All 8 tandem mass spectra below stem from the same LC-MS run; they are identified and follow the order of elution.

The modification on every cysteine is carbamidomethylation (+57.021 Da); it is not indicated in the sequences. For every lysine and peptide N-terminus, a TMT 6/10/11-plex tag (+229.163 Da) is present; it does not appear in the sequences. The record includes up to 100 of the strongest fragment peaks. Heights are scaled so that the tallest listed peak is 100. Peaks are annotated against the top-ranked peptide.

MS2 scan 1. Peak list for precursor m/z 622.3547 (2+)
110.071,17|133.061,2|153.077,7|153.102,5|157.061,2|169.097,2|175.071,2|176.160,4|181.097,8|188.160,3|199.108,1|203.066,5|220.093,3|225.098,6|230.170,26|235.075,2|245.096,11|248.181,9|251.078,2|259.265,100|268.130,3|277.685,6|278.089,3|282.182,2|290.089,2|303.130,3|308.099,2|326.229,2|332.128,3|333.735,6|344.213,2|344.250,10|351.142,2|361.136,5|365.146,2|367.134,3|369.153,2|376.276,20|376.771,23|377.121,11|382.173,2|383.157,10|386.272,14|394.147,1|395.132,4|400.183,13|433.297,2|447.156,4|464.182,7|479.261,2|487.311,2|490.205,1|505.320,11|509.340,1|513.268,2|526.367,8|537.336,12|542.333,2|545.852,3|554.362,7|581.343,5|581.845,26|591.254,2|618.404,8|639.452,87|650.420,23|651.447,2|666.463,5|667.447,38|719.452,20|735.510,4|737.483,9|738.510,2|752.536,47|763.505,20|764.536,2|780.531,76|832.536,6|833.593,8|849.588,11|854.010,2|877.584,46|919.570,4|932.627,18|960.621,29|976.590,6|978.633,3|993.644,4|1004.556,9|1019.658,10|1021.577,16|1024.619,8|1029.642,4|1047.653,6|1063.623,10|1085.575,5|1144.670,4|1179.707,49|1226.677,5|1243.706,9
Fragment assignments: 133.061 y1 +N; 220.093 y2 +S; 464.182 y4 +PM[Oxidation]; 386.272 b1 +R; 554.362 b3 +PA; 667.447 b4 +I; 780.531 b5 +L; 877.584 b6 +P; 1024.619 b7 +M[Oxidation]; 203.066 y2-NH3; 303.130 y3-CH4SO; 400.183 y4-CH4SO; 447.156 y4-NH3; 513.268 y5-CH4SO; 537.336 b3-NH3; 650.420 b4-NH3; 763.505 b5-NH3; 960.621 b7-CH4SO; 1047.653 b8-CH4SO; 526.367 a3; 639.452 a4; 752.536 a5; 849.588 a6; 1243.706 parent; 282.182 int(PAI); 332.128 int(PM[Oxidation]S); 230.170 tag ion
Putative IDs:
  RPAILPM[Oxidation]SN (prob. 99%)

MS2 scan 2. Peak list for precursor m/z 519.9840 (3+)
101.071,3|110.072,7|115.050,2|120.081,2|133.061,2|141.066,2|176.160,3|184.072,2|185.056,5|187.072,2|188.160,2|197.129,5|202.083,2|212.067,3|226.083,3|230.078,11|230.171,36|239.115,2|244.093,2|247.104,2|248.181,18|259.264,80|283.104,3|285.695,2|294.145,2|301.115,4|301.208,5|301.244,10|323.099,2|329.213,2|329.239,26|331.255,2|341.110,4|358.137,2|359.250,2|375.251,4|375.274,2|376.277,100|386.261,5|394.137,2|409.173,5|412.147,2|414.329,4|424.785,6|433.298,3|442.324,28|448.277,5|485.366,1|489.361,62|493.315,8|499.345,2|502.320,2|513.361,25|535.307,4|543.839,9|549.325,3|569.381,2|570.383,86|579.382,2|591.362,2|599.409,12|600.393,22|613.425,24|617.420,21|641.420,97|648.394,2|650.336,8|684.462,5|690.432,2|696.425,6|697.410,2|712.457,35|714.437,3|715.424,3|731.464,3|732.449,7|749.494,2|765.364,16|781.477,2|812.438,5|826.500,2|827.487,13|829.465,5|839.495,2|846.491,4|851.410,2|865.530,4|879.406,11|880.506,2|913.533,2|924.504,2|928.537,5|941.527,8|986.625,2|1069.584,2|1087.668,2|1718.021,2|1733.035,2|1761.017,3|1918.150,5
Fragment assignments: 376.277 y1 +K; 489.361 y2 +L; 617.420 y3 +Q; 732.449 y4 +N[Deamidated]; 846.491 y5 +N; 329.239 b1 +V; 442.324 b2 +I; 513.361 b3 +A; 570.383 b4 +G; 641.420 b5 +A; 712.457 b6 +A; 826.500 b7 +N; 941.527 b8 +N[Deamidated]; 1069.584 b9 +Q; 359.250 y1-NH3; 599.409 y3-H2O; 600.393 y3-NH3; 714.437 y4-H2O; 715.424 y4-NH3; 829.465 y5-NH3; 924.504 b8-NH3; 301.244 a1; 414.329 a2; 485.366 a3; 613.425 a5; 684.462 a6; 913.533 a8; 202.083 int(NN[Deamidated]-CO); 230.078 int(NN[Deamidated]); 244.093 int(N[Deamidated]Q); 301.115 int(ANN[Deamidated]); 358.137 int(NN[Deamidated]Q); 101.071 Imm-Q; 230.171 tag ion
Putative IDs:
  VIAGAANN[Deamidated]QLK (prob. 90%)
  VIAGAAN[Deamidated]NQLK (prob. 10%)
The fragments leave the site open.

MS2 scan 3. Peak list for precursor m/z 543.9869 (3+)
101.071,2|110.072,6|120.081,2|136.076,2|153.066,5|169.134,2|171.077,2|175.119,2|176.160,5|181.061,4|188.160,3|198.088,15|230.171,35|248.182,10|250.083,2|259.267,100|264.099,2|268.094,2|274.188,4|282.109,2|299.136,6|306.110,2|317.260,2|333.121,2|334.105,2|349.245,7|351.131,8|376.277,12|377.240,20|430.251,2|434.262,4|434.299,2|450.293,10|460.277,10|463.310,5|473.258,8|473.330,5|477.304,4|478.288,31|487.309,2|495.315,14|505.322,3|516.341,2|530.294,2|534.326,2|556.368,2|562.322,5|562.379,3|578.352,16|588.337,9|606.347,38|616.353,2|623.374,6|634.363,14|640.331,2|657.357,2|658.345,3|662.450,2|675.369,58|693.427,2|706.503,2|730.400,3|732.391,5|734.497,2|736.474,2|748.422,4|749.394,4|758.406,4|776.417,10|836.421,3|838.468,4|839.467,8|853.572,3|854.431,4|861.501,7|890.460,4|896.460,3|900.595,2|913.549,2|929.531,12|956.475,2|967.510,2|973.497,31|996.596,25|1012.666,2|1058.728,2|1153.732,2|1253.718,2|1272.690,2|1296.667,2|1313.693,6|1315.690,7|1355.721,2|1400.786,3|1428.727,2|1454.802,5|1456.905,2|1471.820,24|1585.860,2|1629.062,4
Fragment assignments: 376.277 y1 +K; 505.322 y2 +E; 634.363 y3 +E; 749.394 y4 +N[Deamidated]; 896.460 y5 +F; 1253.718 y6 +K; 377.240 b1 +F; 734.497 b2 +K; 996.596 b4 +FN[Deamidated]; 487.309 y2-H2O; 616.353 y3-H2O; 349.245 a1; 706.503 a2; 853.572 a3; 120.081 Imm-F; 230.171 tag ion
Putative IDs:
  FKFN[Deamidated]EEK (prob. 90%)

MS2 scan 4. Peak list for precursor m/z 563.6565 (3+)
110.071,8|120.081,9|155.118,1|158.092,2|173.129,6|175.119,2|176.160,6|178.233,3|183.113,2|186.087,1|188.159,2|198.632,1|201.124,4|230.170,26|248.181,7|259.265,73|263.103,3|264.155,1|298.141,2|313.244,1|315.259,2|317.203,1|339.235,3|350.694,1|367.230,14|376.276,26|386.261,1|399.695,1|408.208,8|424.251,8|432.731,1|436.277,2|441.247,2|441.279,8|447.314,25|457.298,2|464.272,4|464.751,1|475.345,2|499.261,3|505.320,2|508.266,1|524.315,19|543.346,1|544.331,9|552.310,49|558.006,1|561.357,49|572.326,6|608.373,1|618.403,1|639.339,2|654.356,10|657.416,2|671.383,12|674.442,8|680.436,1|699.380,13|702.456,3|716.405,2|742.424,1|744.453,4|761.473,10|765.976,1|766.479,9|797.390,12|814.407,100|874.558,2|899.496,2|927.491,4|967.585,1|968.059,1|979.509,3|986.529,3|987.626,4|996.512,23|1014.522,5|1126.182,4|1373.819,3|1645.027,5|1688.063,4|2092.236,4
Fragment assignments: 376.276 y1 +K; 447.314 y2 +A; 561.357 y3 +N; 674.442 y4 +I; 761.473 y5 +S; 874.558 y6 +L; 441.247 y10+++; 367.230 b1 +H; 424.251 b2 +G; 552.310 b3 +Q; 699.380 b4 +F; 814.407 b5 +D; 927.491 b6 +L; 1014.522 b7 +S; 543.346 y3-H2O; 544.331 y3-NH3; 657.416 y4-NH3; 744.453 y5-NH3; 996.512 b7-H2O; 339.235 a1; 524.315 a3; 671.383 a4; 899.496 a6; 986.529 a7; 158.092 int(GQ-CO); 173.129 int(LS-CO); 183.113 int(LS-H2O); 186.087 int(GQ); 201.124 int(LS); 263.103 int(FD); 110.071 Imm-H; 120.081 Imm-F; 230.170 tag ion
Putative IDs:
  HGQFDLSINAK as its M+1 isotope (prob. 99%)

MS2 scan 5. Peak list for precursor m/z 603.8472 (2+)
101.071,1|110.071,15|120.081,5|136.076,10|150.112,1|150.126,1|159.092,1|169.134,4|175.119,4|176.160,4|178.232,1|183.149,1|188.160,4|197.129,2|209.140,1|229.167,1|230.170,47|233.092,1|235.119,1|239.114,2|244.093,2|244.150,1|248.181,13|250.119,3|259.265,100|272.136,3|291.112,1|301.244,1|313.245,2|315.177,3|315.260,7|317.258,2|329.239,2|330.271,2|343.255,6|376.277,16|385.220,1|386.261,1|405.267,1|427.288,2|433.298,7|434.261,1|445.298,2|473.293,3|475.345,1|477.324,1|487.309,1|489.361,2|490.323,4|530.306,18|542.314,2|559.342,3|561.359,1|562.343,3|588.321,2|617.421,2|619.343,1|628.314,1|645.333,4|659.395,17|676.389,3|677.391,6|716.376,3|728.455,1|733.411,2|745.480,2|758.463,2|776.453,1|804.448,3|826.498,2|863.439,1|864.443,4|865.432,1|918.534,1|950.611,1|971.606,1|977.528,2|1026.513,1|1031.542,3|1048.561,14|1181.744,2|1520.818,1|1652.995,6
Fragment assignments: 175.119 y1 +R; 530.306 y6; 645.333 y7 +D; 716.376 y8 +A; 863.439 y9 +F; 343.255 b1 +I; 490.323 b2 +F; 561.359 b3 +A; 676.389 b4 +D; 733.411 b5 +G; 804.448 b6 +A; 272.136 y3-NH3; 385.220 y4-NH3; 315.260 a1; 776.453 a6; 120.081 Imm-F; 230.170 tag ion; 677.391 b4 13C; 864.443 y9 13C
Putative IDs:
  IFADGALGGR as its M+1 isotope (prob. 99%)

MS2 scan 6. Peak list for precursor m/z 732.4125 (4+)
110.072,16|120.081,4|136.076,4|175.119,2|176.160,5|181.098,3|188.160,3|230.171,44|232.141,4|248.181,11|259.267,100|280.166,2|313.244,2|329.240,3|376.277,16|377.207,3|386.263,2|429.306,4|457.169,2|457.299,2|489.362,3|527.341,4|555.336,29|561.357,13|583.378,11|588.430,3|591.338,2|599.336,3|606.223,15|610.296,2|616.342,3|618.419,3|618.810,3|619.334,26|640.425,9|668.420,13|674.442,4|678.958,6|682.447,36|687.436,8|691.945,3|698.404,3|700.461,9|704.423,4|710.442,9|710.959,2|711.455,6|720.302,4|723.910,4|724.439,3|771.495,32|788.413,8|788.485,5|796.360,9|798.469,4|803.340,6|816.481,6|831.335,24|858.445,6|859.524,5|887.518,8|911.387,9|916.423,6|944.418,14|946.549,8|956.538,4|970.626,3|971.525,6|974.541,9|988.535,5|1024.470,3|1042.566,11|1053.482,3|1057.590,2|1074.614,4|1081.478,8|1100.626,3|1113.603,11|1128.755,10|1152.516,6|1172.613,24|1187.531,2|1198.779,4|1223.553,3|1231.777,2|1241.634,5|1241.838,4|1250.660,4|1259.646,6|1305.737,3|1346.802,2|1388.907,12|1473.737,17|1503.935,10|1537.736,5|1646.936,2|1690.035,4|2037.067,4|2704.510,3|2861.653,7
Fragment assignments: 376.277 y1 +K; 561.357 y3 +GQ; 674.442 y4 +I; 771.495 y5 +P; 1128.755 y6 +K; 1241.838 y7 +L; 1388.907 y8 +F; 1503.935 y9 +D; 1690.035 y11 +SV; 816.481 b5; 887.518 b6 +A; 974.541 b7 +S; 618.810 b9++ +M[Oxidation]D; 1537.736 b12 +SVD; 599.336 b3-NH3; 698.404 b4-NH3; 798.469 b5-H2O; 956.538 b7-H2O; 1057.590 b8-CH4SO; 1172.613 b9-CH4SO; 610.296 b9-NH3++; 1259.646 b10-CH4SO; 1473.737 b12-CH4SO; 788.485 a5; 859.524 a6; 946.549 a7; 120.081 Imm-F; 230.171 tag ion
Putative IDs:
  RETVTASM[Oxidation]DSVDFLKPIGQK as its M+1 isotope (prob. 99%)

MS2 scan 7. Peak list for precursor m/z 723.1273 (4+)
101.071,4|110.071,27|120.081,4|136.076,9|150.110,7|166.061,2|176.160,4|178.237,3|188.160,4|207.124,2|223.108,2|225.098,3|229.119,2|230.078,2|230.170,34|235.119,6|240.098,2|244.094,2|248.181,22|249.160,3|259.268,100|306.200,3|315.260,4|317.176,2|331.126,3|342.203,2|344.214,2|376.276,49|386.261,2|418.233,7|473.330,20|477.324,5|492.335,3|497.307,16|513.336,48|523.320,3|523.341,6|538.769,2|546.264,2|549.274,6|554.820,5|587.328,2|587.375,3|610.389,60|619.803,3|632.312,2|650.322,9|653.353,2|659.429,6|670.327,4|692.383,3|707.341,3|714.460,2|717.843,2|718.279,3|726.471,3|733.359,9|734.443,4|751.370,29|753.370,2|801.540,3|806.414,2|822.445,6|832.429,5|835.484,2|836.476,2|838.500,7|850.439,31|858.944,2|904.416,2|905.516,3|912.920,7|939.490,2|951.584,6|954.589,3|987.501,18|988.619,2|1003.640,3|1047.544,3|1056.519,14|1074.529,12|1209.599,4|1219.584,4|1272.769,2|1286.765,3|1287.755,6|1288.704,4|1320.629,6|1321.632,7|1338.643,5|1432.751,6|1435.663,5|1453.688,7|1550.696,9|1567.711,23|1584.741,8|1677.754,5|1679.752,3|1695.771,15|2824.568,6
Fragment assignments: 376.276 y1 +K; 513.336 y2 +H; 610.389 y3 +P; 838.500 y5 +DL; 951.584 y6 +L; 418.233 b2 +GM; 549.274 b3 +M; 650.322 b4 +T; 751.370 b5 +T; 850.439 b6 +V; 987.501 b7 +H; 1074.529 b8 +S; 1338.643 b10 +YT; 1567.711 b12 +ND; 1695.771 b13 +Q; 632.312 b4-H2O; 733.359 b5-H2O; 832.429 b6-H2O; 1056.519 b8-H2O; 1219.584 b9-H2O; 1320.629 b10-H2O; 1435.663 b11-NH3; 717.843 b11-H2O++; 1550.696 b12-NH3; 1677.754 b13-H2O; 822.445 a6; 207.124 int(PH-CO); 225.098 int(HS); 229.119 int(LD); 230.078 int(ND); 235.119 int(PH); 244.094 int(DQ); 331.126 int(TND); 342.203 int(ILD); 101.071 Imm-Q; 110.071 Imm-H; 136.076 Imm-Y; 230.170 tag ion; 1321.632 b10-H2O 13C
Putative IDs:
  GMMTTVHSYTNDQQILDLPHK as its M+2 isotope (prob. 90%)

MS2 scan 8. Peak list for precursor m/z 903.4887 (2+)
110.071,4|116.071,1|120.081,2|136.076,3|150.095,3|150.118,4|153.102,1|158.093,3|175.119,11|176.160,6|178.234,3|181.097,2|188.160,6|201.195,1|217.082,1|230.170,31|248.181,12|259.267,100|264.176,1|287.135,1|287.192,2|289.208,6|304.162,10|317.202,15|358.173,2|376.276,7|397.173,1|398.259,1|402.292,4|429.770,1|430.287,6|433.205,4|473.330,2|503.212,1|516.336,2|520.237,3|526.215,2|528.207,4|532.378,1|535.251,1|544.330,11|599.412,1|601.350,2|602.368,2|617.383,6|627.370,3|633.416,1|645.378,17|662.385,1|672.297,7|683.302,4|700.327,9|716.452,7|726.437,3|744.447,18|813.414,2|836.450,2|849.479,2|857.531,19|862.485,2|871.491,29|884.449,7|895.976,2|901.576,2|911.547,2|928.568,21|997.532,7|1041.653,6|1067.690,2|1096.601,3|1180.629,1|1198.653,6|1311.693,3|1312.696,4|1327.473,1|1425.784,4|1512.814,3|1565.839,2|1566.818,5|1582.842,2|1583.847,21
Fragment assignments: 175.119 y1 +R; 304.162 y2 +E; 433.205 y3 +E; 520.237 y4 +S; 317.202 b1 +S; 430.287 b2 +L; 544.330 b3 +N; 645.378 b4 +T; 744.447 b5 +V; 857.531 b6 +L; 928.568 b7 +A; 1041.653 b8 +L; 158.093 y1-NH3; 287.135 y2-NH3; 503.212 y4-NH3; 700.327 y6-CH4SO; 813.414 y7-CH4SO; 884.449 y8-CH4SO; 997.532 y9-CH4SO; 1096.601 y10-CH4SO; 1311.693 y12-CH4SO; 627.370 b4-H2O; 726.437 b5-H2O; 911.547 b7-NH3; 289.208 a1; 402.292 a2; 516.336 a3; 617.383 a4; 716.452 a5; 230.170 tag ion; 1312.696 y12-CH4SO 13C
Putative IDs:
  SLNTVLALPM[Oxidation]SEER as its M+1 isotope (prob. 98%)

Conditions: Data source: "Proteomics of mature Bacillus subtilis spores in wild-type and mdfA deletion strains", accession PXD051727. Sampled organism(s): Bacillus subtilis PY79. Recorded for this sample: strain: PY79; material: mature spores; extract: high pH reversed-phase peptide fraction; fraction: 5. Cleavage enzyme: trypsin. Data acquired on Orbitrap Fusion.